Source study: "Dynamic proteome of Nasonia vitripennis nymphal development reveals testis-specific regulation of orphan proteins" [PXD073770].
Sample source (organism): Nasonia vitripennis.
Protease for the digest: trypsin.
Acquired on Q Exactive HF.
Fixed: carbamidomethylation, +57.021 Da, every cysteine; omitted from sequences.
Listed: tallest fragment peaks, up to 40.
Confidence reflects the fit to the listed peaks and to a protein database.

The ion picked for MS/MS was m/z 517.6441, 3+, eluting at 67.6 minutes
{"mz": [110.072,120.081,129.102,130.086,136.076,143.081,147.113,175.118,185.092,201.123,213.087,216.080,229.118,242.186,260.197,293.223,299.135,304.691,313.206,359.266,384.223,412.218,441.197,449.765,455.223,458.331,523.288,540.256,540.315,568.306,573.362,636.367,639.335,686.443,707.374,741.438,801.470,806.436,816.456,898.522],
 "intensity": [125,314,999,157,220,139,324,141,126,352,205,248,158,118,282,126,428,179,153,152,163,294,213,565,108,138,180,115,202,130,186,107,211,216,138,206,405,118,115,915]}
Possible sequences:
1. IKPSNLPDLDVVLK - 0.99
Mods: none; Explained intensity: 72%; Bonds covered: 10 of 13; Protein match: Eukaryotic translation initiation factor 4 gamma 3-like (A0A7M6UG08); Organism: Nasonia vitripennis; Neutral mass: 1549.910 Da
What each peak is: 147.113 is y1 | 260.197 is y2 | 359.266 is y3 | 458.331 is y4 | 573.362 is y5 | 686.443 is y6 | 801.470 is y7 | 898.522 is y8 | 449.765 is y8(2+) | 242.186 is b2 | 540.315 is b5 | 129.102 is y1-H2O | 130.086 is y1-NH3 | 523.288 is b5-NH3 | 636.367 is b6-NH3 | 185.092 is int. PS | 201.123 is int. DL-CO | 213.087 is int. PD | 229.118 is int. DL | 299.135 is int. PSN | 412.218 is int. PSNL | 441.197 is int. PDLD | 639.335 is int. PDLDVV